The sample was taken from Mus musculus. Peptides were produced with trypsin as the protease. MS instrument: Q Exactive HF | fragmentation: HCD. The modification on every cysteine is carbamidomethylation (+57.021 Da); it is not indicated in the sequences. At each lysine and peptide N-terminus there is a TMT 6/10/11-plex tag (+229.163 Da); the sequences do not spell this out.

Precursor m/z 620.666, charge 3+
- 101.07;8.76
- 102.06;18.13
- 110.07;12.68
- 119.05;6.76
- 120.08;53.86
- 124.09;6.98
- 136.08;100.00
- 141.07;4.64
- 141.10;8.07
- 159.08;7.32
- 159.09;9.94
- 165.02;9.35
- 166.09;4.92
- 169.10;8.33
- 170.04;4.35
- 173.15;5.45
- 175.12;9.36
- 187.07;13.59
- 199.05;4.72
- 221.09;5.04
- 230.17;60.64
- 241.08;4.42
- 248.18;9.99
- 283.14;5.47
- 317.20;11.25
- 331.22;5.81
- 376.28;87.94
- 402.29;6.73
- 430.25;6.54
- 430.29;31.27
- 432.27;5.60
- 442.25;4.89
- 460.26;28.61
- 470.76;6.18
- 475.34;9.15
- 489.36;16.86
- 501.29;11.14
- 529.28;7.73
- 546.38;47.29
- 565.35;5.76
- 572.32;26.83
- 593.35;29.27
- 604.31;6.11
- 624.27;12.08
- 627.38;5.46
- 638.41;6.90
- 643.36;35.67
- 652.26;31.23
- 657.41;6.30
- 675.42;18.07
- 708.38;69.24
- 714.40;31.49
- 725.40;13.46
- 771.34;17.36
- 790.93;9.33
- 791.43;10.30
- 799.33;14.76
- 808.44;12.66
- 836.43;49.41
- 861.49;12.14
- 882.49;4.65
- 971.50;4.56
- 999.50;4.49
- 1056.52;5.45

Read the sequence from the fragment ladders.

Precursor (3+) at m/z 620.666: neutral mass 1858.976 Da.

In the y series, reading runs from the C-terminus and begins at water plus a proton (19.018):
y1 376.28: +357.26 = K(+229.16)
y2 489.36: +113.08 = L/I
y3 546.38: +57.02 = G
y4 675.42: +129.04 = E
y(n) 861.49: +186.07 = possibly W, or A + D, or E + G (order not shown)
From the end of the y ladder to the whole peptide (MH+): 998.49 = an open gap

b-ion series, N-terminus onward, starting at 1.007 (a proton):
b1 317.20: +316.19 = S with the terminal +229.16
b2 430.29: +113.09 = L/I
b3 593.35: +163.06 = Y
b4 708.38: +115.03 = D
b5 836.43: +128.05 = Q
b6 999.50: +163.07 = Y
b7 1056.52: +57.02 = G

The complement of y 675.42 lies 129.05 from b 1056.52: E

So the match is SLYDQYGEEGLK, and its mass works out to 1858.972 Da. These steps cannot tell L from I.

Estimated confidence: firm
Interpreted peaks: [(101.07, "immonium Q"), (102.06, "immonium E"), (136.08, "immonium Y"), (159.08, "internal GE-CO"), (187.07, "internal GE"), (221.09, "internal YG"), (230.17, "cleaved tag"), (317.20, "b1"), (376.28, "y1"), (402.29, "a2"), (430.29, "b2"), (489.36, "y2"), (546.38, "y3"), (565.35, "a3"), (593.35, "b3"), (657.41, "y4-H2O"), (675.42, "y4"), (708.38, "b4"), (808.44, "a5"), (836.43, "b5"), (861.49, "y6"), (971.50, "a6"), (999.50, "b6"), (1056.52, "b7")]